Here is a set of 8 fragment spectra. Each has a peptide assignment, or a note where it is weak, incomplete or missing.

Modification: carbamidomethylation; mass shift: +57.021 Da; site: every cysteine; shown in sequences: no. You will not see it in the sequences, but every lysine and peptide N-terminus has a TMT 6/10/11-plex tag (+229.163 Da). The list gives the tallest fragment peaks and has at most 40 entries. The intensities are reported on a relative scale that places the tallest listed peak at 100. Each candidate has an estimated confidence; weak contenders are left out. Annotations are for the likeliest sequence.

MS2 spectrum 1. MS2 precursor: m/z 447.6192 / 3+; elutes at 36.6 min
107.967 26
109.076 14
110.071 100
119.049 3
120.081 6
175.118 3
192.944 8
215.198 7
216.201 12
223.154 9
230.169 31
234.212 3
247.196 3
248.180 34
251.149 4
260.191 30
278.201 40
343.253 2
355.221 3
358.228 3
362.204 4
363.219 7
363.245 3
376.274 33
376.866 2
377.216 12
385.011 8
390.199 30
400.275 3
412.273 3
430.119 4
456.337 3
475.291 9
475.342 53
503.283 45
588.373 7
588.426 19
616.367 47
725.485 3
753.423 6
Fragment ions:
m/z 376.274: y1
m/z 475.342: y2
m/z 588.426: y3
m/z 725.485: y4
m/z 363.245: y4^2+
m/z 390.199: b1
m/z 503.283: b2
m/z 616.367: b3
m/z 753.423: b4
m/z 377.216: b4^2+
m/z 362.204: a1
m/z 475.291: a2
m/z 588.373: a3
m/z 223.154: int. IH-CO
m/z 251.149: int. IH
m/z 110.071: immonium H
m/z 230.169: tag ion
Top candidate: CLIHIVK (99%)
Chemical formula: C56[13C]8H111N13[15N]2O13S | Calculated mass: 1339.8416 Da | Explained intensity: 65% | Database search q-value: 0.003 | Source protein: RRP12-like protein (Rrp12, Q6P5B0)

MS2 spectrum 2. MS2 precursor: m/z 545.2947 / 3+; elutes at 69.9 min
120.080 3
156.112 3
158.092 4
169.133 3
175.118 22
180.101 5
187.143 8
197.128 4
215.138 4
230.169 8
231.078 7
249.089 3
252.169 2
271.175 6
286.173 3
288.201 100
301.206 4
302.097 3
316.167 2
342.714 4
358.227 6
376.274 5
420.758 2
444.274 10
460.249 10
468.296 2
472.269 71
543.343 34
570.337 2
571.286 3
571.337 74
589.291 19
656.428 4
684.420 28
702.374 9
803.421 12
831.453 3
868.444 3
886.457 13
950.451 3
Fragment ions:
m/z 175.118: y1
m/z 288.201: y2
m/z 460.249: y4
m/z 589.291: y5
m/z 702.374: y6
m/z 803.421: y7
m/z 950.451: y8
m/z 301.206: b1
m/z 358.227: b2
m/z 472.269: b3
m/z 571.337: b4
m/z 684.420: b5
m/z 831.453: b6
m/z 158.092: y1-NH3
m/z 271.175: y2-NH3
m/z 571.286: y5-H2O
m/z 886.457: y8-CH4SO
m/z 444.274: a3
m/z 543.343: a4
m/z 656.428: a5
m/z 187.143: int. TL-CO
m/z 197.128: int. TL-H2O
m/z 215.138: int. TL
m/z 231.078: int. M[+15.9949]T-H2O
m/z 249.089: int. M[+15.9949]T
m/z 302.097: int. EGD
m/z 230.169: tag ion
Top candidate: AGNVLM[+15.9949]TLEGDIR (99%)
Chemical formula: C66[13C]4H121N18[15N]O23S | Calculated mass: 1632.8708 Da | Explained intensity: 92% | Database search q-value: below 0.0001 | Source protein: Serine/threonine-protein kinase 10 (Stk10, O55098)

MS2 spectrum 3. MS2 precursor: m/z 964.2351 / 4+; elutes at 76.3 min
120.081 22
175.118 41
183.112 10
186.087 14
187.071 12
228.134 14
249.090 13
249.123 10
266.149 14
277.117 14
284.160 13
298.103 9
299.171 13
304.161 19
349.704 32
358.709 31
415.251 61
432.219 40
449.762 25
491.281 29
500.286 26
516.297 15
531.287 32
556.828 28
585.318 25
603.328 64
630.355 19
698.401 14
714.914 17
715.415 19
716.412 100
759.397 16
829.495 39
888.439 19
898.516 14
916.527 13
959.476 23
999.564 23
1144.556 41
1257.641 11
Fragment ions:
m/z 175.118: y1
m/z 304.161: y2
m/z 432.219: y3
m/z 531.287: y4
m/z 266.149: y4^2+
m/z 630.355: y5
m/z 759.397: y6
m/z 888.439: y7
m/z 959.476: y8
m/z 1144.556: y10
m/z 1257.641: y11
m/z 516.297: b4
m/z 603.328: b5
m/z 716.412: b6
m/z 829.495: b7
m/z 916.527: b8
m/z 585.318: b5-H2O
m/z 698.401: b6-H2O
m/z 898.516: b8-H2O
m/z 999.564: b9-H2O
m/z 186.087: int. AN
m/z 187.071: int. EG
m/z 228.134: int. NL
m/z 249.090: int. TM[+15.9949]
m/z 249.123: int. TF
m/z 277.117: int. FE
m/z 299.171: int. LAN
m/z 415.251: int. ILST
m/z 120.081: immonium F
Top candidate: ASGASILSTLANLEGEETFEVTM[+15.9949]LGQAEEVVQER (90%)
Chemical formula: C161[13C]4H270N41[15N]O61S | Calculated mass: 3852.9142 Da | Explained intensity: 76% | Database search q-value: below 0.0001 | Source protein: T-complex protein 1 subunit alpha (Tcp1, P11983)

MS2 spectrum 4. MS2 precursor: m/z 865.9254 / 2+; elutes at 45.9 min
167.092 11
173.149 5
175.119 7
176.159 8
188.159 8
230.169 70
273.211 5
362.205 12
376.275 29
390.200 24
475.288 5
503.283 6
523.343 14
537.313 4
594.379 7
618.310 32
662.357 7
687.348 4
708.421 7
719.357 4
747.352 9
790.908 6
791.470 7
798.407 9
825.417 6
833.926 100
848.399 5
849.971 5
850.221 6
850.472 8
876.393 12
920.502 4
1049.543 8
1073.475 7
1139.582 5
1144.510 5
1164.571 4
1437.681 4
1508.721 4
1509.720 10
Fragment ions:
m/z 376.275: y1
m/z 523.343: y2
m/z 594.379: y3
m/z 708.421: y4
m/z 390.200: b1
m/z 503.283: b2
m/z 618.310: b3
m/z 747.352: b4
m/z 876.393: b5
m/z 920.502: y6-CH4SO
m/z 1049.543: y7-CH4SO
m/z 1164.571: y8-CH4SO
m/z 1073.475: b7-CH4SO
m/z 1144.510: b8-CH4SO
m/z 362.205: a1
m/z 475.288: a2
m/z 719.357: a4
m/z 848.399: a5
m/z 833.926: parent-CH4SO^2+
m/z 230.169: tag ion
Top candidate: CLDEEM[+15.9949]NAFK (99%)
Chemical formula: C68[13C]8H121N15[15N]2O24S2 | Calculated mass: 1729.8421 Da | Explained intensity: 74% | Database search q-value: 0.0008 | Source protein: Septin-6 (Septin6, Q9R1T4)

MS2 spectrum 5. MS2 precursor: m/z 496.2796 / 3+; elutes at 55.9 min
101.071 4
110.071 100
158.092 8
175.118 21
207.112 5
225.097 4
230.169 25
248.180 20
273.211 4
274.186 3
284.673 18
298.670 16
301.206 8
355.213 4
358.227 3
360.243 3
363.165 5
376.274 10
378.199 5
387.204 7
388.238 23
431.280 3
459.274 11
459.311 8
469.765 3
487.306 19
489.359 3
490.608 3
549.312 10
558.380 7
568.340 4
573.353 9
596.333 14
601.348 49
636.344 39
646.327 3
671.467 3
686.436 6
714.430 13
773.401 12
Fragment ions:
m/z 175.118: y1
m/z 274.186: y2
m/z 549.312: y4
m/z 636.344: y5
m/z 773.401: y6
m/z 387.204: y6^2+
m/z 301.206: b1
m/z 388.238: b2
m/z 487.306: b3
m/z 601.348: b4
m/z 714.430: b5
m/z 469.765: b7^2+
m/z 158.092: y1-NH3
m/z 378.199: y6-H2O^2+
m/z 273.211: a1
m/z 360.243: a2
m/z 459.311: a3
m/z 573.353: a4
m/z 686.436: a5
m/z 490.608: parent-NH3^3+
m/z 225.097: int. HS
m/z 363.165: int. SFQ
m/z 101.071: immonium Q
m/z 110.071: immonium H
m/z 230.169: tag ion
Top candidate: ASVNLHSFQVR (99%)
Chemical formula: C63[13C]4H108N19[15N]O18 | Calculated mass: 1485.8255 Da | Explained intensity: 76% | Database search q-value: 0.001 | Source protein: Proto-oncogene vav (Vav1, P27870)

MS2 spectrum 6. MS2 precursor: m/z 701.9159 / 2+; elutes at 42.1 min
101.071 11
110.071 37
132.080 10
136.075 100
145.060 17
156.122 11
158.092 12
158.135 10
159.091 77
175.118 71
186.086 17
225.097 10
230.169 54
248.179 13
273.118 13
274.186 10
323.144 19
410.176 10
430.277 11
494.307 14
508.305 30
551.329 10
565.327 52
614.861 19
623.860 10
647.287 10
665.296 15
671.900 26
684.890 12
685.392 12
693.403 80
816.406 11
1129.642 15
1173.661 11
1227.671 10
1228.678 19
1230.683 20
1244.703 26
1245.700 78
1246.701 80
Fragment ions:
m/z 175.118: y1
m/z 274.186: y2
m/z 816.406: y6
m/z 508.305: b4^2+
m/z 1129.642: b5
m/z 565.327: b5^2+
m/z 614.861: b6^2+
m/z 158.092: y1-NH3
m/z 693.403: parent-NH3^2+
m/z 101.071: immonium Q
m/z 159.091: immonium W
m/z 230.169: tag ion
Top candidate: KNWQNVR (90%)
Chemical formula: C57[13C]8H105N17[15N]2O15 | Calculated mass: 1401.8247 Da | Explained intensity: 41% | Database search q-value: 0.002 | Source protein: Large ribosomal subunit protein uL1 (Rpl10a, P53026)

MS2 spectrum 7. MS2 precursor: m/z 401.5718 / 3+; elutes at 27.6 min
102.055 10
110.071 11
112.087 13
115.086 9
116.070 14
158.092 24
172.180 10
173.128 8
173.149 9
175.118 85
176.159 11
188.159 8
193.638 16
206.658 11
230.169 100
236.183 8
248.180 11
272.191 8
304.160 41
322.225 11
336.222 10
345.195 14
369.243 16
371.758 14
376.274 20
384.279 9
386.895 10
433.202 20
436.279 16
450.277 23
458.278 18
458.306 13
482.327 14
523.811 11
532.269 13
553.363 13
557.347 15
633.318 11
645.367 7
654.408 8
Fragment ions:
m/z 175.118: y1
m/z 304.160: y2
m/z 433.202: y3
m/z 532.269: y4
m/z 633.318: y5
m/z 193.638: b1^2+
m/z 336.222: b4^2+
m/z 450.277: b6^2+
m/z 158.092: y1-NH3
m/z 482.327: b2-NH3
m/z 553.363: b3-NH3
m/z 654.408: b4-NH3
m/z 102.055: immonium E
m/z 112.087: immonium R-NH3
m/z 230.169: tag ion
Top candidate: RLATVEER (99%)
Chemical formula: C48[13C]4H92N15[15N]O16 | Calculated mass: 1201.6982 Da | Explained intensity: 58% | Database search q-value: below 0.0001 | Source protein: SWI/SNF-related matrix-associated actin-dependent regulator of chromatin subfamily B member 1 (Smarcb1, Q9Z0H3)

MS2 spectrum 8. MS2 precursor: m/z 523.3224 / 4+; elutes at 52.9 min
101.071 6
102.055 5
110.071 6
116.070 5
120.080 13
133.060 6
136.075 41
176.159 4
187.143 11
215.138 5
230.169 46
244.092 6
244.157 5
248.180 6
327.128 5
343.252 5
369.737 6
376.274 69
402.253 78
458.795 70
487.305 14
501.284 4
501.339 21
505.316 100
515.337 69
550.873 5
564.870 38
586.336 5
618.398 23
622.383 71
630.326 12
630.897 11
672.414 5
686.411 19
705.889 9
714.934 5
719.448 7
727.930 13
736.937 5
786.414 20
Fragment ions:
m/z 376.274: y1
m/z 505.316: y2
m/z 618.398: y3
m/z 719.448: y4
m/z 402.253: b3^2+
m/z 458.795: b4^2+
m/z 515.337: b5^2+
m/z 564.870: b6^2+
m/z 622.383: b7^2+
m/z 686.411: b8^2+
m/z 736.937: b9^2+
m/z 487.305: y2-H2O
m/z 244.157: y2-H2O^2+
m/z 727.930: b9-H2O^2+
m/z 187.143: int. TI-CO
m/z 215.138: int. TI
m/z 244.092: int. DQ
m/z 101.071: immonium Q
m/z 102.055: immonium E
m/z 230.169: tag ion
Top candidate: TKDLIVDQTIEK (75%); TKDLLVDQTIEK (25%)
The sequence fits with Ile and with Leu.

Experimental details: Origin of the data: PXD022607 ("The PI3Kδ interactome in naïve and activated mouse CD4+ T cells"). This sample is of Mus musculus origin. Sample details: material: CD4+ T cell blasts; extract: streptavidin affinity purification; mixed: p110δ-AviTag vs control pull-down, unstimulated vs TCR-stimulated. Proteolytic enzyme: trypsin. The peptide ions were fragmented by HCD; the mass spectrometer was Q Exactive Plus.